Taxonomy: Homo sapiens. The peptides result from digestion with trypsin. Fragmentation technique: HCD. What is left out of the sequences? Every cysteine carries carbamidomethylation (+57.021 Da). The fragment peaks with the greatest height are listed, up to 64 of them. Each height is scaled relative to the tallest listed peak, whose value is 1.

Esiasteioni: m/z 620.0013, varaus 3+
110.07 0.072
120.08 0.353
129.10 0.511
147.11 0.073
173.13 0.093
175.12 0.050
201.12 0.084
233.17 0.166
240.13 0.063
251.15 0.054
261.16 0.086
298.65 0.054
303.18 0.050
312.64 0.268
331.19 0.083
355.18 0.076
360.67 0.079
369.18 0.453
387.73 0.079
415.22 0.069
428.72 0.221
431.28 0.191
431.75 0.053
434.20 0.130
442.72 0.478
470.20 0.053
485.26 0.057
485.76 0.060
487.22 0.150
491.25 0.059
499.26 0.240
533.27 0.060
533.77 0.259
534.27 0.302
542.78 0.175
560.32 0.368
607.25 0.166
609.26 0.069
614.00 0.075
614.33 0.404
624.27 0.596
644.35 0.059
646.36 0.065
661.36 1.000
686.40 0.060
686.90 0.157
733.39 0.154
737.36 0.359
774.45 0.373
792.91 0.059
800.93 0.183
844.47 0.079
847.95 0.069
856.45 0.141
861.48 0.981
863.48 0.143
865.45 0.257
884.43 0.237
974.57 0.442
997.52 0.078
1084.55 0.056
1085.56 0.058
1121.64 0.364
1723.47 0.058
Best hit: KENDHLFLSLTEQRK (confidence 99%)
Monoisotopic mass: 1856.9745 Da; Cleavages seen: 12 of 14; Organism: Homo sapiens; Residues the ladder does not order: N3-D4, Q13-R14
Peaks accounted for:
imm(H)	110.07
imm(F)	120.08
y1-H2O	129.10
y1	147.11
int(LS-CO)	173.13
int(LS)	201.12
int(LF-CO)	233.17
b2-H2O	240.13
int(HL)	251.15
int(LF)	261.16
b5^2	312.64
y5^2	331.19
b6-NH3^2	360.67
b6^2	369.18
y6^2	387.73
y3	431.28
b7-NH3^2	434.20
b7^2	442.72
b4-NH3	470.20
b4	487.22
b8^2	499.26
b9-H2O^2	533.77
b9-H2O^2 13C	534.27
b9^2	542.78
y4	560.32
b5-NH3	607.25
p-H2O^3	614.00
p-NH3^3	614.33
b5	624.27
y5-NH3	644.35
y5	661.36
y11^2	686.40
b6	737.36
y6	774.45
y13^2	800.93
b14^2	856.45
y7	861.48
y14^2	865.45
b7	884.43
y8	974.57
b8	997.52
b9	1084.55
b9 13C	1085.56
y9	1121.64